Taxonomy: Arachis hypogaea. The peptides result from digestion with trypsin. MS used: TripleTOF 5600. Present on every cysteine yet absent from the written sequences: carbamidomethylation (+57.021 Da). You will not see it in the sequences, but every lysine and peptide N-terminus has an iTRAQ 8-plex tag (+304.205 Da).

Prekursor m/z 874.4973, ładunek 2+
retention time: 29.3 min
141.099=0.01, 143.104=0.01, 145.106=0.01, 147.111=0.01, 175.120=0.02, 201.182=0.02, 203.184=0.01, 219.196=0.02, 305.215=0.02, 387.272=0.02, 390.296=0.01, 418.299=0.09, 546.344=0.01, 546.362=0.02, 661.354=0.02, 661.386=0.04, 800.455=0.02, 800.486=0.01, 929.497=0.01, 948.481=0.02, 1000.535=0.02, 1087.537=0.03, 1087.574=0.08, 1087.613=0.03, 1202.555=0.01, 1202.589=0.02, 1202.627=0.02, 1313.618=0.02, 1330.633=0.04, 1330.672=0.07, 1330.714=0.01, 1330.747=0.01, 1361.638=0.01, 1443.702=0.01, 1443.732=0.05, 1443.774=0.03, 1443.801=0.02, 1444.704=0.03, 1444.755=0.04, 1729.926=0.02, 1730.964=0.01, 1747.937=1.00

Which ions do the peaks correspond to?
175.120 [y1] | 305.215 [tag ion] | 387.272 [y3] | 390.296 [a1] | 418.299 [b1] | 546.362 [b2] | 661.386 [b3] | 800.455 [y7] | 929.497 [y8] | 948.481 [b6] | 1000.535 [y9] | 1087.574 [y10] | 1202.589 [y11] | 1313.618 [y12-NH3] | 1330.672 [y12] | 1443.732 [b11-NH3]

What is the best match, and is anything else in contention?
IQDSAENLGEVLR, 99%

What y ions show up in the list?
y1, y3, y7, y8, y9, y10, y11 and y12.